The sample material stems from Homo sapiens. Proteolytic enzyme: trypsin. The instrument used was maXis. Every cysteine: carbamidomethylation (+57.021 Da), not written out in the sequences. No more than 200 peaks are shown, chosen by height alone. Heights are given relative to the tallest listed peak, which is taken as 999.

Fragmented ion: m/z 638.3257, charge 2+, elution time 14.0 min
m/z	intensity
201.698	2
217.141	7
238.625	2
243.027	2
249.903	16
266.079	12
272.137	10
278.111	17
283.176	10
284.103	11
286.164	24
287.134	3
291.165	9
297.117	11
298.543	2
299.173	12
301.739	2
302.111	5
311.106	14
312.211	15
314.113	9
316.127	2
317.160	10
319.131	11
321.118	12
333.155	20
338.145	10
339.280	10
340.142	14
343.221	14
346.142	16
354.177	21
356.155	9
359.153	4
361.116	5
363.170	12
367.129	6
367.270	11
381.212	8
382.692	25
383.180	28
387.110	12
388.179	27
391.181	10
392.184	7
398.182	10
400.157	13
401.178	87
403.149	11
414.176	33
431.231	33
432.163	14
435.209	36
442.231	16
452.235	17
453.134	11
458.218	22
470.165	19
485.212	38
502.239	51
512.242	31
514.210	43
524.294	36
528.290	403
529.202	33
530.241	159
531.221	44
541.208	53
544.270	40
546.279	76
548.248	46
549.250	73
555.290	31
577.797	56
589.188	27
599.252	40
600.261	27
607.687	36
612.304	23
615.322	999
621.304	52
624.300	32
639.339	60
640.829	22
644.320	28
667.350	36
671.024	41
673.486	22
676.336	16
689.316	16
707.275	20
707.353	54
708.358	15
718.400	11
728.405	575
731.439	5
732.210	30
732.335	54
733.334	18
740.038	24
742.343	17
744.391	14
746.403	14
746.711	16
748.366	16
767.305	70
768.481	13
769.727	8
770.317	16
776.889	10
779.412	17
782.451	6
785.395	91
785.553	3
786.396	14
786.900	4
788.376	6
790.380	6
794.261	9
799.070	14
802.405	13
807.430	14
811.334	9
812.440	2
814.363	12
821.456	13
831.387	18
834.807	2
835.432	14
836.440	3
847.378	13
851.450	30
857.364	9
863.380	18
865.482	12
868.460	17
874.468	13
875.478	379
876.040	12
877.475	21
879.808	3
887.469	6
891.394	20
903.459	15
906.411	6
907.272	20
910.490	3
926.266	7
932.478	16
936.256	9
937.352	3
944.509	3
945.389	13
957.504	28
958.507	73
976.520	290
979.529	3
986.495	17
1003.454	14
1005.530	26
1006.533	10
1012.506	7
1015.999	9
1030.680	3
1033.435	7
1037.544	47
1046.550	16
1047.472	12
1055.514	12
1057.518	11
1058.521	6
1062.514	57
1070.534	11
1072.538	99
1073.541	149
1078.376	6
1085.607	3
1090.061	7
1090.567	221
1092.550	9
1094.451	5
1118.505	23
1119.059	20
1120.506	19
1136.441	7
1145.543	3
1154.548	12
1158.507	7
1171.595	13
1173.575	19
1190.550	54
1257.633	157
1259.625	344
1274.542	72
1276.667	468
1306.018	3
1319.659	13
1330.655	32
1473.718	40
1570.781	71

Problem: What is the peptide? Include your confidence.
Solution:
1) NANTFISPQQR, probability 99%

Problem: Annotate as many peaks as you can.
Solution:
  431.231 y3
  528.290 y4
  615.322 y5
  728.405 y6
  875.478 y7
  976.520 y8
  1090.567 y9
  401.178 b4
  548.248 b5
  748.366 b7
  958.507 y8-H2O
  1073.541 y9-NH3
  530.241 b5-H2O
  531.221 b5-NH3
  272.137 a3
  287.134 int. ANT
  354.177 int. PQQ
  363.170 int. NTF